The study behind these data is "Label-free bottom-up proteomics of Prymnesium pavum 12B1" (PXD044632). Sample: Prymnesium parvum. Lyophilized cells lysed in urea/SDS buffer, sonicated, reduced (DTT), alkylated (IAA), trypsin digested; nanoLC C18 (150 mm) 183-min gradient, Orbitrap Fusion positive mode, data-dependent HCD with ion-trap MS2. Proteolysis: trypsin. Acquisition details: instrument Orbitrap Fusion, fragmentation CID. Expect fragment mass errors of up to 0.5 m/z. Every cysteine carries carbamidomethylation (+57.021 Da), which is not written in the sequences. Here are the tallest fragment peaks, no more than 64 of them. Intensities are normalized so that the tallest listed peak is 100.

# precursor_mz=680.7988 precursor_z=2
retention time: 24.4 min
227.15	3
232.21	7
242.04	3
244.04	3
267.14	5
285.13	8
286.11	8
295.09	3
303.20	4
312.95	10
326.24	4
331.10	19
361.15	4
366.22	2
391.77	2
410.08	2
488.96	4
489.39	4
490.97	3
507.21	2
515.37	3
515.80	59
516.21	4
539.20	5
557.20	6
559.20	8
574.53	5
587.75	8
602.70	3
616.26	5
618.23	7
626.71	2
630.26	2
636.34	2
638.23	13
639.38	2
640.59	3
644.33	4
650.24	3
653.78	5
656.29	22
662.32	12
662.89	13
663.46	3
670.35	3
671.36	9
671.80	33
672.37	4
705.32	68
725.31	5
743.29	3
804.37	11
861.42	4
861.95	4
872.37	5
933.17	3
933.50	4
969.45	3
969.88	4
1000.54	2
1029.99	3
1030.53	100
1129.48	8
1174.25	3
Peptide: ADGSPEVSEQEGR [very high, 99%]
Chemical formula: C53H85N17O25
Monoisotopic mass: 1359.5903 Da
Mass error: -5.3 ppm
Intensity explained: 71%
Cleavages seen: 10 of 12
Protein match: Uncharacterized protein (AB1Y20_014324, A0AB34IFX8)
Protein positions: 233-245
Measured neutral mass: 1359.583 Da
Order not fixed by the main ion series: A1-D2, G12-R13
Labelled peaks: y2 232.21, b3 244.04, a4 303.20, b4 331.10, y3 361.15, b5-H2O 410.08, y4 489.39, y9(2+) 515.80, b6-H2O 539.20, b6 557.20, y10(2+) 559.20, y11(2+) 587.75, y5 618.23, b7-H2O 638.23, b7-H2O iso1 639.38, b7 656.29, prec-H2O(2+) 671.80, y6 705.32, b8-H2O 725.31, b8 743.29, y7 804.37, b9 872.37, y8 933.50, b10 1000.54, y9 1030.53, b11 1129.48